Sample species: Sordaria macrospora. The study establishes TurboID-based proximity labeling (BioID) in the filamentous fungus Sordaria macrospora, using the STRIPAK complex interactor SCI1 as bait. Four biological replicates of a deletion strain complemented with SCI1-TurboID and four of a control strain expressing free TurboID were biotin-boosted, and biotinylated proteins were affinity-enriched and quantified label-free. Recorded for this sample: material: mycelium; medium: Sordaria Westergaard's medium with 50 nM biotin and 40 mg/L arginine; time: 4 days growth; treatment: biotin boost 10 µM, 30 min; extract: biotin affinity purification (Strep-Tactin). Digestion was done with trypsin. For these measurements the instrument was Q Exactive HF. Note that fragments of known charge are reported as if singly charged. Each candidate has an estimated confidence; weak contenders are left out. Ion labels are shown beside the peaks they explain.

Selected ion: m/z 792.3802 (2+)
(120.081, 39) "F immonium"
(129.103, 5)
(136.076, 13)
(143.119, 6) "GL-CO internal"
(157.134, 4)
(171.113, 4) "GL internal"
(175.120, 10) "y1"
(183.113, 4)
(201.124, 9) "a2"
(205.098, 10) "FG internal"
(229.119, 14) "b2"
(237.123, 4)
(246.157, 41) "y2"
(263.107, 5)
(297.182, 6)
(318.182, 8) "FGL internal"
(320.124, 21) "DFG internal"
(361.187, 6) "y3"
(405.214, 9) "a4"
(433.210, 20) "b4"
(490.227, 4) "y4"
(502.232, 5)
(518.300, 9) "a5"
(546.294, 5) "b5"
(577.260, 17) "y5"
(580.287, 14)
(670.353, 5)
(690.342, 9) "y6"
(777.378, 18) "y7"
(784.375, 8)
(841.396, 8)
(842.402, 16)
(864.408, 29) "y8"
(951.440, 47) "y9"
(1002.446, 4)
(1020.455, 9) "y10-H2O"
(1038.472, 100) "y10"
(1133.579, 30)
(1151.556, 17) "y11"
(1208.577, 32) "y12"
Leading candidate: LDFGLSSSSLSEDAR
Confidence: secure
Other possibilities: none in contention
Chemical formula: C66H106N18O27
Precursor error: -1.0 ppm
Share of listed intensity explained: 79%
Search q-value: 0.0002
From protein: Glucose-6-phosphate 1-epimerase (SMACR_04833, A0A8S8ZRA4)
Position in protein: 152-166
Organism: Sordaria macrospora
Measured neutral mass: 1582.746 Da
Order not fixed by the main ion series: L1-D2